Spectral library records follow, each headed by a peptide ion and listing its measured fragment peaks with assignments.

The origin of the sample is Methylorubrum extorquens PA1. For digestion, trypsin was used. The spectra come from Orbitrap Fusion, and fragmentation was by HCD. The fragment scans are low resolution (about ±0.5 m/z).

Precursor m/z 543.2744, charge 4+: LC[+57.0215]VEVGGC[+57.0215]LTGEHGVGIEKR
115.2 19
120.1 29
129.1 32
131.1 31
133.1 35
136.2 23
143.2 44
147.2 17
157.2 29
171.1 62
175.1 31 y1
185.2 27
201.1 34
215.1 31
229.1 33
232.1 25
244.2 29
246.2 24
257.0 19
274.2 54 b2
283.1 17
303.2 40 y2
312.6 36
316.2 23
374.9 35
379.9 16
395.1 23
425.6 19
432.3 25 y3
448.2 33
448.8 22
458.4 21
487.4 42
488.2 33
495.4 22
498.8 22
500.2 20
502.2 56 b4
504.2 21
508.2 20
511.8 32
513.0 18
519.2 39
522.4 26
524.0 29
525.4 27
527.8 20
531.6 22
534.7 22
541.2 47 y10 2+
554.3 17
557.8 44
558.7 31
560.3 31
581.6 22
585.1 21
591.7 72 y11 2+
592.4 74
593.2 35
595.1 26
599.7 18
602.4 59 y5
603.3 21 y5 M+1
614.4 19
619.2 34
629.5 17
630.5 20
631.5 19
635.3 21
639.6 23
640.6 17
644.3 41
648.5 100 y12 2+
649.5 59
650.3 29
658.4 19 b6
659.4 46
666.5 19
676.3 20
693.5 20
715.6 17
728.5 40 y13 2+
731.5 23
732.9 19
744.4 65
755.6 21
757.4 32
758.8 26
776.9 38
780.5 20
785.6 68 y15 2+
801.6 56
802.5 86
803.3 24
826.4 19
835.5 64
895.3 30 y8
899.4 17 y17 2+
914.7 28
915.6 20
ID confidence: near certain, 99%

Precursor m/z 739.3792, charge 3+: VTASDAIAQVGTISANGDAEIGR
129.2 50
173.2 33 a2
183.0 27
185.0 23
199.1 20
200.2 22
201.2 45 b2
217.2 33
226.1 20
232.1 51 y2
246.7 27
286.5 26
315.2 40
328.0 33
341.1 23
345.3 52 y3
356.1 19
365.4 34
396.9 21
399.3 24
415.1 23
428.2 24
446.3 21 a5
447.1 21
452.2 19
467.1 19
474.1 21 b5 or y4
479.3 18
482.3 27
486.5 26
492.3 26
502.2 46
511.2 28
512.3 26
517.4 24
518.4 19
523.3 43
544.0 20
545.3 100 y5 or b6
546.3 27
552.1 31 y11 2+
565.7 20
592.8 36
593.9 19
614.6 60 b13 2+
616.4 20
622.4 35
627.3 25
641.2 19
658.3 78 b7
660.4 36 y6
671.4 31
676.4 33
692.9 27
711.3 33
718.6 42
719.3 41
730.3 21
731.3 58
759.4 38
760.8 23
776.3 20
777.2 23
779.9 39 y16 2+
803.6 20
804.5 28
816.5 22
831.4 61 y8
832.6 42
834.8 29
836.2 48 y17 2+ or b18 2+
848.2 21
857.5 51 b9
858.4 33 b9 M+1
872.5 20
875.1 27
884.6 21
890.1 21
892.2 20
902.5 51 y9
903.6 35 y9 M+1
920.3 35
933.5 26
936.5 31 b20 2+
955.0 25
959.2 22
972.5 28 y10-NH3
973.3 31 y20 2+
989.7 82 y10
990.6 59 y10 M+1
996.3 47
1003.6 25
1009.9 20
1031.7 22
1096.7 34
1169.4 20
1174.5 21
1189.7 19
1242.8 20
1342.7 33
ID confidence: near certain, 99%